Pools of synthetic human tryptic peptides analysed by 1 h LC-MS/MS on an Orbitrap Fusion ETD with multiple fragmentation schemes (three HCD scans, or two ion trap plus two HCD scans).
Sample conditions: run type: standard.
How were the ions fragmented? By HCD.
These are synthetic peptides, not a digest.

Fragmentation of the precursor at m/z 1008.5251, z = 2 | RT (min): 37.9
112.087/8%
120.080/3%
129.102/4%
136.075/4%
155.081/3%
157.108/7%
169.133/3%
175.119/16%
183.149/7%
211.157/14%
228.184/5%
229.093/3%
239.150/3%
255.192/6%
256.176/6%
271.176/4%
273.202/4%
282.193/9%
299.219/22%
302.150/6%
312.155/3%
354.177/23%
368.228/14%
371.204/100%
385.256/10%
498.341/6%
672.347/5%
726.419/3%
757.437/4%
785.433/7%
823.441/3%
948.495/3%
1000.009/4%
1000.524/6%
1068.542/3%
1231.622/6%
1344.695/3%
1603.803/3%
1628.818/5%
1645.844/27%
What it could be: {"RVDPGFIYNNNNNLPLR": 0.99}
Mods: none | Chemical formula: C89H138N28O26 | Calculated monoisotopic mass: 2015.0337 Da | Precursor error: +1.0 ppm | Intensity explained: 78% | Bond coverage: 9 of 16
Fragment ions:
175.119  y1+
385.256  y3+
498.341  y4+
726.419  y6+
1068.542  y9+
1231.622  y10+
1344.695  y11+
1645.844  y14+
256.176  b2+
371.204  b3+
672.347  b6+
785.433  b7+
948.495  b8+
157.108  y1-H2O+
271.176  y2-NH3+
368.228  y3-NH3+
1628.818  y14-NH3+
239.150  b2-NH3+
354.177  b3-NH3+
228.184  a2+
757.437  a7+
1000.009  precursor-NH3++
155.081  internal PG
229.093  internal NN
302.150  internal PGF
312.155  internal VDP
112.087  imm. R-NH3
120.080  imm. F
136.075  imm. Y